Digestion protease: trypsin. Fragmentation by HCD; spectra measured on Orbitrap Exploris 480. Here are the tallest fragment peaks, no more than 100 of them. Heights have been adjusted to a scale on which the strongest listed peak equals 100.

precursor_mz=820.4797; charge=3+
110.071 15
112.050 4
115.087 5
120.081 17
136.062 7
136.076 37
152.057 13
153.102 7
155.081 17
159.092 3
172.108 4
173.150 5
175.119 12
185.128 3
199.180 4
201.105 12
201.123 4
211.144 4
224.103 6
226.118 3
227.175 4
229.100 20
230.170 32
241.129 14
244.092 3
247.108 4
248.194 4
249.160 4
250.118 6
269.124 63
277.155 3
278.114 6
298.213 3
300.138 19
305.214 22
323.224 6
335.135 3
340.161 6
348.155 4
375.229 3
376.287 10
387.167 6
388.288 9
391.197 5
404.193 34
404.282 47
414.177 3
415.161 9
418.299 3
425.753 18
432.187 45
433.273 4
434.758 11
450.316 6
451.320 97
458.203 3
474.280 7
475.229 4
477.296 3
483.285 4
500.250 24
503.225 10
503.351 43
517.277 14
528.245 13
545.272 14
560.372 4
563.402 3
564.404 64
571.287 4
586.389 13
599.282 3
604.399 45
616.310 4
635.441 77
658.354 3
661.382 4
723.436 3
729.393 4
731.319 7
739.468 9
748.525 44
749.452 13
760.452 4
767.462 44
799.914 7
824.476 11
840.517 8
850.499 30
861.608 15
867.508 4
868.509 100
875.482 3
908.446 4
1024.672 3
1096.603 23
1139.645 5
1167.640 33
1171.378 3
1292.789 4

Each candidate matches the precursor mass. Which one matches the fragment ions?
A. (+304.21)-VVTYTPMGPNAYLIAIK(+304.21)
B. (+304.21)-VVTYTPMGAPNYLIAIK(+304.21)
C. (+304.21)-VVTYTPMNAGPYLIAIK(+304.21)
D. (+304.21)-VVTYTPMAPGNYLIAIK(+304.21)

Option D, (+304.21)-VVTYTPMAPGNYLIAIK(+304.21). Count the b and y ions that match: 12 for A, 12 for B, 12 for C and 14 for D.

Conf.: very strong, 99%
Ion assignments:
451.320,y1
564.404,y2
635.441,y3
748.525,y4
861.608,y5
1024.672,y6
1292.789,y9
404.282,b1
503.351,b2
604.399,b3
767.462,b4
868.509,b5
1096.603,b7
1167.640,b8
586.389,b3-H2O
749.452,b4-H2O
850.499,b5-H2O
376.287,a1
739.468,a4
840.517,a5
1139.645,a8
155.081,PG internal
185.128,IA internal
199.180,LI-CO internal
201.105,PM-CO internal
201.123,VT internal
226.118,APG internal
227.175,LI internal
229.100,PM internal
249.160,YL-CO internal
250.118,NY-CO internal
269.124,PGN internal
277.155,YL internal
278.114,NY internal
298.213,LIA internal
300.138,PMA internal
335.135,GNY internal
340.161,APGN internal
391.197,NYL internal
432.187,PGNY internal
545.272,PGNYL internal
658.354,PGNYLI internal
136.076,imm(Y)
305.214,cleaved tag